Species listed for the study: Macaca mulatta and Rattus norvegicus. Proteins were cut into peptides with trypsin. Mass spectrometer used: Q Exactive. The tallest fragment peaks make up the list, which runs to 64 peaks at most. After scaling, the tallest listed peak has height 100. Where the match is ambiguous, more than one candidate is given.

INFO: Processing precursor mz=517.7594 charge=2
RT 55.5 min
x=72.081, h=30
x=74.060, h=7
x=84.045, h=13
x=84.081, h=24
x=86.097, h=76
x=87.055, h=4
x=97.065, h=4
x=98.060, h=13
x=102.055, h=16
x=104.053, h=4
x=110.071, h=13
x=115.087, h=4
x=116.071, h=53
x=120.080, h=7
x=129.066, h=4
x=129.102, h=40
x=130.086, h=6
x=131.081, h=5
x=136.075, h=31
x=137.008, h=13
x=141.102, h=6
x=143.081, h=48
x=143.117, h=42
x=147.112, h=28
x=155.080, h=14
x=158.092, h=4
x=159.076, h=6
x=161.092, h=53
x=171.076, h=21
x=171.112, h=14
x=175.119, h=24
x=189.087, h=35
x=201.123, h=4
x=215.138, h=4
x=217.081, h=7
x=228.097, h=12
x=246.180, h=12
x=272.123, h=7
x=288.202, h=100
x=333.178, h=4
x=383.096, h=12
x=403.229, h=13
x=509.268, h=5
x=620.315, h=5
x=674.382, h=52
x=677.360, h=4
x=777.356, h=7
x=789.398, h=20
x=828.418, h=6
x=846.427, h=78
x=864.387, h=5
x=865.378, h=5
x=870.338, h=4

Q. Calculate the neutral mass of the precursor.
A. Neutral mass = 2 × (m/z − 1.00728) = 1033.504 Da.

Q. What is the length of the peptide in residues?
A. 10 residues in total.

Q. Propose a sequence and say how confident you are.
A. STGDGTLDIR
Reliability: 0.99

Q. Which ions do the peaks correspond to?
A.
mz,ion
175.119,y1
288.202,y2
403.229,y3
674.382,y6
846.427,y8
189.087,b2
158.092,y1-NH3
828.418,y8-H2O
171.076,b2-H2O
228.097,b3-H2O
161.092,a2
131.081,internal-TG-CO
159.076,internal-TG
215.138,internal-TL
74.060,immonium T
86.097,immonium L/I

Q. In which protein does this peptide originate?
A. LRR binding FLII interacting protein 1 (LRRFIP1, F7FEW0, Macaca mulatta), residues 517 to 526.

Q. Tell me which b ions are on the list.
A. b2.

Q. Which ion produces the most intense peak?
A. At m/z 288.202: y2, corresponding to the last 2 residues (IR), charge 1+.

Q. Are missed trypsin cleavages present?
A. There are none.